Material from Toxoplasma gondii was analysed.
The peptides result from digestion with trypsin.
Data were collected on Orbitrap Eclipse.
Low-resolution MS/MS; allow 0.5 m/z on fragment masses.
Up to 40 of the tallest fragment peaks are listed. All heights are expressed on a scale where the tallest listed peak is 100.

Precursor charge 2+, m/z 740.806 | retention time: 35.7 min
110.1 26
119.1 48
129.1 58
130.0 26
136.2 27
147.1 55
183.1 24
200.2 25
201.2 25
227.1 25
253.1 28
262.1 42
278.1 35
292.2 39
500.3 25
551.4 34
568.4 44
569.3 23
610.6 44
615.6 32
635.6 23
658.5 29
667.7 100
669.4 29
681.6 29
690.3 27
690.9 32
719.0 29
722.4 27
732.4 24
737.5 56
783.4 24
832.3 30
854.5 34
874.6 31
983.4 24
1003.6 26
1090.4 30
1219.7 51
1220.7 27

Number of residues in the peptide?
A total of 11 residues.

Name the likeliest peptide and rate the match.
TC(cam)TDEHWC(cam)IMK
Assignment confidence: very high, 99%

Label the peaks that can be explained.
110.1 imm(H); 129.1 y1-H2O; 147.1 y1; 262.1 b2; 278.1 y2; 551.4 y4; 610.6 y9²⁺; 681.6 y10-H2O²⁺; 690.3 y10²⁺; 737.5 y5; 874.6 y6; 1003.6 y7; 1090.4 b8; 1219.7 y9; 1220.7 y9 13C

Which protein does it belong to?
Microneme protein MIC17C (MIC17C, S8EXK9), residues 200 to 210 (shared; other genes: 2).

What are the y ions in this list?
y1, y2, y4, y5, y6, y7, y9 and y10.